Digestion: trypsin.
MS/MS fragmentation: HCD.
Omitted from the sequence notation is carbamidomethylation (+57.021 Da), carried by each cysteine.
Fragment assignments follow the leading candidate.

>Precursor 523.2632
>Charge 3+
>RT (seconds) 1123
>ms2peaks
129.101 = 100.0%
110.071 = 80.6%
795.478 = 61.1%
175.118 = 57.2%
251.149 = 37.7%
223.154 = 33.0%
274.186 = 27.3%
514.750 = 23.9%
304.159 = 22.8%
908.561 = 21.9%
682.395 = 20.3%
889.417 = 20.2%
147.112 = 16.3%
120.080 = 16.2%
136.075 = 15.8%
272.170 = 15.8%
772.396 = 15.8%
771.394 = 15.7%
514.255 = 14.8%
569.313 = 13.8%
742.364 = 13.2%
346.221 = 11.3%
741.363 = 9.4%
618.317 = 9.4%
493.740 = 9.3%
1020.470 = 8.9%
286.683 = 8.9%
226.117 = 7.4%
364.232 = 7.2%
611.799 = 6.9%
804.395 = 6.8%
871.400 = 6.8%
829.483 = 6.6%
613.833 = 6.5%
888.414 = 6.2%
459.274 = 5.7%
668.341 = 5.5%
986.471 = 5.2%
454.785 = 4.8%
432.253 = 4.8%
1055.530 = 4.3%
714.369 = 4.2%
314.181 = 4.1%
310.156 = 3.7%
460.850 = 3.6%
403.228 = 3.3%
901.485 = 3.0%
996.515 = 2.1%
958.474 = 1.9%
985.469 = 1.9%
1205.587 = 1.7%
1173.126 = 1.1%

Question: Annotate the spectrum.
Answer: y1 at 175.118 | y2 at 304.159 | y3 at 403.228 | y5 at 618.317 | y6 at 804.395 | y8 at 1020.470 | y10 at 1205.587 | immonium Y at 136.075

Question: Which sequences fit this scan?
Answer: KAYGKSEWNTVER
Confidence: very high, 99%

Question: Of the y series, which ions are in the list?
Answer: y1, y2, y3, y5, y6, y8 and y10.

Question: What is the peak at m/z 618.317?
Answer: That's y5 at m/z 618.317, in other words the last 5 residues (NTVER), charge 1+.

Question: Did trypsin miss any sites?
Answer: 2 left uncut: after K1 and K5.

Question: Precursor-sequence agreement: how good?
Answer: m/z (calc) = 523.2670; error = -7.2 ppm.